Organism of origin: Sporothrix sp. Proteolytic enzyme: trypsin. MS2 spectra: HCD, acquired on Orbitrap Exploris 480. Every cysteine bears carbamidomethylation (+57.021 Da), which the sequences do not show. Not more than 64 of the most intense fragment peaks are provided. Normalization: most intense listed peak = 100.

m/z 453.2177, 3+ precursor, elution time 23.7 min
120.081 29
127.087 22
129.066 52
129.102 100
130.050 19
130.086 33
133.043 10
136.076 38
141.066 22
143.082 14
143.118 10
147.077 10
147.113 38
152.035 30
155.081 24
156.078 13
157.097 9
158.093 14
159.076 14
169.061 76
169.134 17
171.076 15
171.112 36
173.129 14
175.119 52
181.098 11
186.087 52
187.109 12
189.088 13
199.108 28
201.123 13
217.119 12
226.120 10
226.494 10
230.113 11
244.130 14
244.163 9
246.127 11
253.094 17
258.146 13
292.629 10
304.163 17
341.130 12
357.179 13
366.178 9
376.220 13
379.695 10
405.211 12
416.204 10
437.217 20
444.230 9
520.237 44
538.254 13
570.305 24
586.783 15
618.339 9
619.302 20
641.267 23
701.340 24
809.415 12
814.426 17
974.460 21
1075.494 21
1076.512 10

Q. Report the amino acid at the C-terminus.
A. Lysine, written K.

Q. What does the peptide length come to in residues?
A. 12 residues in total.

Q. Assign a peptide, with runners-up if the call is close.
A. GQPTCLMGHTQK
Probability correct: 99%

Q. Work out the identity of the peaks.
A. y1-H2O at 129.102, y1-NH3 at 130.086, C(cam) immonium at 133.043, y1 at 147.113, a2 at 158.093, b2-NH3 at 169.061, b2 at 186.087, y2-NH3 at 258.146, b4-H2O at 366.178, y3 at 376.220, y9 2+ at 538.254, y5 at 570.305, y10 2+ at 586.783, y6 at 701.340, y7 at 814.426, y8 at 974.460, y9 at 1075.494

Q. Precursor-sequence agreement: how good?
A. Theory gives m/z 453.2166; the error is then +2.5 ppm.

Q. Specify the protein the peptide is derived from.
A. Vacuolar protein sorting/targeting protein 10 (VPS10, A0ABP0D8K1, Sporothrix epigloea), residues 568 to 579.

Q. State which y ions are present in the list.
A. y1, y3, y5, y6, y7, y8, y9 and y10.